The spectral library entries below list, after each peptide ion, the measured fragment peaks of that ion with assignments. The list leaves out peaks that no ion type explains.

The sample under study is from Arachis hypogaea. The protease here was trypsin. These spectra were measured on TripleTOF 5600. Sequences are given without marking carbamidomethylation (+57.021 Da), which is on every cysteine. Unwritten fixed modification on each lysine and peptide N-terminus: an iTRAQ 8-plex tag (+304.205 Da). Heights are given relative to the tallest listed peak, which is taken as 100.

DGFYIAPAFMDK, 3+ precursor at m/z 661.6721
* 305.21 8 cleaved tag
* 420.24 31 b1
* 451.32 33 y1
* 477.26 27 b2
* 566.34 24 y2
* 596.33 37 a3
* 624.32 90 b3
* 697.38 19 y3
* 759.39 33 a4
* 787.38 100 b4
* 844.45 7 y4
* 872.47 5 a5
* 900.47 29 b5
* 915.48 7 y5
* 971.51 22 b6
* 1012.54 5 y6
Chance of being right: 99%